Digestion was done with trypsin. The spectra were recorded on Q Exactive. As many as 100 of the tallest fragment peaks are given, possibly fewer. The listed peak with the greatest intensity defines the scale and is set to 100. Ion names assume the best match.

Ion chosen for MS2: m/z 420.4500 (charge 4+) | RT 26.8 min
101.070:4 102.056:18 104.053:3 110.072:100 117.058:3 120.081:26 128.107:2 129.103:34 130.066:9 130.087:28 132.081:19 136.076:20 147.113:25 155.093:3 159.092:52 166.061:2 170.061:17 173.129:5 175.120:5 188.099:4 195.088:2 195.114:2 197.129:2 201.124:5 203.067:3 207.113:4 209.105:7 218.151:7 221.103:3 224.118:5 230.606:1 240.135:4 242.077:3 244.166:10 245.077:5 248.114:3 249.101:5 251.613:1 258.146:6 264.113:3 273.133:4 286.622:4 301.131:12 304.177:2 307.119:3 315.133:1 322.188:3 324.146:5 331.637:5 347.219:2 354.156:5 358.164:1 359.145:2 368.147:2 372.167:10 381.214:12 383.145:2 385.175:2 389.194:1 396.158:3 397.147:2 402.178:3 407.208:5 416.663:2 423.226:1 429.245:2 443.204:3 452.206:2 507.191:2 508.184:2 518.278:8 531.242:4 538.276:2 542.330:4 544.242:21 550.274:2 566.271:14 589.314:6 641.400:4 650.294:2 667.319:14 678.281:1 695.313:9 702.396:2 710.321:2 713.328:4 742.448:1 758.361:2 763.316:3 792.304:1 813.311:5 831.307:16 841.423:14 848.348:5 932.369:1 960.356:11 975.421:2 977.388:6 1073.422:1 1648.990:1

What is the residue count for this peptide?
Its length is 14 residues.

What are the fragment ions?
y1 147.113, y2 218.151, y3 381.214, y4 518.278, y5 589.314, y6 702.396, b2 324.146, b3 452.206, b7 848.348, b8 977.388, y1-H2O 129.103, y1-NH3 130.087, y2-NH3 201.124, b4-NH3 2+ 286.622, b5-NH3 2+ 315.133, b8-NH3 960.356, internal HG 195.088, internal SD 203.067, internal AH 209.105, internal DE 245.077, internal HY-CO 273.133, internal HY 301.131, internal LAH 322.188, internal DEL 358.164, internal AHY 372.167, internal HGSD 397.147, internal AHYA 443.204, Q immonium 101.070, E immonium 102.056, H immonium 110.072, Y immonium 136.076, W immonium 159.092

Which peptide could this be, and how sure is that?
WHQHGSDELAHYAK [99%]

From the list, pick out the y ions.
y1, y2, y3, y4, y5 and y6.

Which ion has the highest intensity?
You are looking at H immonium at m/z 110.072, which corresponds to the immonium ion of histidine.